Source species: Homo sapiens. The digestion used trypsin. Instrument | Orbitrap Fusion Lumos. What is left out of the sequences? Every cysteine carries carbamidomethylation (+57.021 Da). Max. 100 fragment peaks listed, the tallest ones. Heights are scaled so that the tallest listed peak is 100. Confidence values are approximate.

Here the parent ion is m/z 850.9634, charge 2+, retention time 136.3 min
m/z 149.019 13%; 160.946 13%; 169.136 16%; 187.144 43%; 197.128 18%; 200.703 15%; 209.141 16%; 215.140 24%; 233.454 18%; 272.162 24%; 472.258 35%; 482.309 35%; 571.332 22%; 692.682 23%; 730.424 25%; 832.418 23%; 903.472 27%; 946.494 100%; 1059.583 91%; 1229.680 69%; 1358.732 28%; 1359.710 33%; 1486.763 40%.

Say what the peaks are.
mz,ion
946.494,y8
1059.583,y9
1229.680,y11
187.144,a2
1486.763,y14
482.309,y4
1358.732,y12
730.424,y6
272.162,b3
215.140,b2
197.128,b2-H2O

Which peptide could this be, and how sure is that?
TLGAEGIISEFTPLPR (almost certain)

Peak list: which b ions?
b2 and b3.

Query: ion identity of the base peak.
The peak at m/z 946.494 is the ion y8, which here means the last 8 residues (SEFTPLPR), charge 1+.